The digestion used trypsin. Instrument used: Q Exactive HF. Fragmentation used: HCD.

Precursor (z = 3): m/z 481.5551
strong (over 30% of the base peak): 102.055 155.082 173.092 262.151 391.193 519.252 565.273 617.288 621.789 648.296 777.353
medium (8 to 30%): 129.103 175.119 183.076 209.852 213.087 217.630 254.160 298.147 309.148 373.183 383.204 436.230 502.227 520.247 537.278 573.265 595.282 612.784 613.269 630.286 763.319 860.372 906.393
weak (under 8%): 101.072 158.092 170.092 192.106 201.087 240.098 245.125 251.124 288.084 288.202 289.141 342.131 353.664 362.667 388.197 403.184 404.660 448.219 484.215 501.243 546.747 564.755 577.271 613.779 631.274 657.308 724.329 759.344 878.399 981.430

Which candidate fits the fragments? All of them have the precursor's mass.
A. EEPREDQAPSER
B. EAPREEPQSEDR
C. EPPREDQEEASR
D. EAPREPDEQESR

(D)

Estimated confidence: almost certain
Peak annotations:
  175.119 y1
  262.151 y2
  391.193 y3
  519.252 y4
  648.296 y5
  763.319 y6
  860.372 y7
  573.265 y9^2
  621.789 y10^2
  657.308 y11^2
  201.087 b2
  158.092 y1-NH3
  245.125 y2-NH3
  373.183 y3-H2O
  501.243 y4-H2O
  502.227 y4-NH3
  251.124 y4-H2O^2
  630.286 y5-H2O
  631.274 y5-NH3
  564.755 y9-NH3^2
  612.784 y10-H2O^2
  183.076 b2-H2O
  436.230 b4-H2O
  565.273 b5-H2O
  777.353 b7-H2O
  906.393 b8-H2O
  102.055 a1
  173.092 a2
  213.087 int(PD)
  254.160 int(PR)
  342.131 int(EPD)
  383.204 int(PRE)
  595.282 int(PREPD)
  724.329 int(PREPDE)
  101.072 Q immonium